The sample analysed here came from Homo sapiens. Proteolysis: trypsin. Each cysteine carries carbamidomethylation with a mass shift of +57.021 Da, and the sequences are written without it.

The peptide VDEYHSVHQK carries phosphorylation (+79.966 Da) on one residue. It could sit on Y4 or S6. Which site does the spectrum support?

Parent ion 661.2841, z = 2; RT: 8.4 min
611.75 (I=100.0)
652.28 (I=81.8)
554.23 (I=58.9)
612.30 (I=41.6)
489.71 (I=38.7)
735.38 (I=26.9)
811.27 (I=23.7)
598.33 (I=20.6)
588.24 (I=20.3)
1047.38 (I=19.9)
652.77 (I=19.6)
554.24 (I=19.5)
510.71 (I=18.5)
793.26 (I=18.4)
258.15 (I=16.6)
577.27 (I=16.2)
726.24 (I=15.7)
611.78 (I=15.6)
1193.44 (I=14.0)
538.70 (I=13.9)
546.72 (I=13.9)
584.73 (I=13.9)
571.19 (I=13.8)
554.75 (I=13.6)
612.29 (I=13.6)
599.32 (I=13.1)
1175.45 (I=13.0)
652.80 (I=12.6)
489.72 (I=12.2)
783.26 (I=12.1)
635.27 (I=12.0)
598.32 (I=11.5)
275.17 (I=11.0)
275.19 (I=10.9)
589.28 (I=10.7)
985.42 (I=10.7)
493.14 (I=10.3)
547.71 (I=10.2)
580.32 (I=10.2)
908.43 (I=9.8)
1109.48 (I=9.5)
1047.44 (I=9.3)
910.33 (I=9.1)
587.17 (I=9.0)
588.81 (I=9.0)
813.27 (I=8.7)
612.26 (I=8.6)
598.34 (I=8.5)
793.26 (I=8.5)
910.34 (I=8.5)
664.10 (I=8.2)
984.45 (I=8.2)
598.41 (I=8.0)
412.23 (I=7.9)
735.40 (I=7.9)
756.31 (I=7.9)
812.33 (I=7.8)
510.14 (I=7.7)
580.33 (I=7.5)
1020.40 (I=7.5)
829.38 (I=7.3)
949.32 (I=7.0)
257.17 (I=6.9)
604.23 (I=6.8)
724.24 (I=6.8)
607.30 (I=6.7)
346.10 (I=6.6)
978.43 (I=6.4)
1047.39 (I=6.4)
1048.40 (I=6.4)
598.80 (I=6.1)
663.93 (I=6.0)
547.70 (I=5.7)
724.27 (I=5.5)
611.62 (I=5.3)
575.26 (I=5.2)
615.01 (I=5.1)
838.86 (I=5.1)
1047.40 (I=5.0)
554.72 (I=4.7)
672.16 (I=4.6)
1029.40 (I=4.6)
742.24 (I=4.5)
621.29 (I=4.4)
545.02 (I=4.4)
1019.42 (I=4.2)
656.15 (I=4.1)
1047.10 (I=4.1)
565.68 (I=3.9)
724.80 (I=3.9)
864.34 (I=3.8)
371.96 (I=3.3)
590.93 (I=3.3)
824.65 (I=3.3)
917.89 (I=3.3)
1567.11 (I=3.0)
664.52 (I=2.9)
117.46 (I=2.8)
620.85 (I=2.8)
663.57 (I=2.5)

Site: Y4. Peptide: VDEY[+79.9663]HSVHQK. The site that agrees with b4 at 587.17, y5 at 598.33 and y6 at 735.40 is Y4 and not S6.

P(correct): 99%
Assignments: 275.17: y2, 412.23: y3, 598.33: y5, 735.40: y6, 978.43: y7, 489.71: y7^2, 554.23: y8^2, 611.75: y9^2, 587.17: b4, 724.24: b5, 811.27: b6, 910.33: b7, 1047.39: b8, 1175.45: b9, 588.24: b9^2, 258.15: y2-NH3, 580.32: y5-H2O, 793.26: b6-H2O, 1029.40: b8-H2O, 612.29: precursor-H3PO4^2, 652.28: precursor-H2O^2, 652.77: precursor-NH3^2, 510.14: EY[+79.9663]H internal, 1048.40: b8 isotope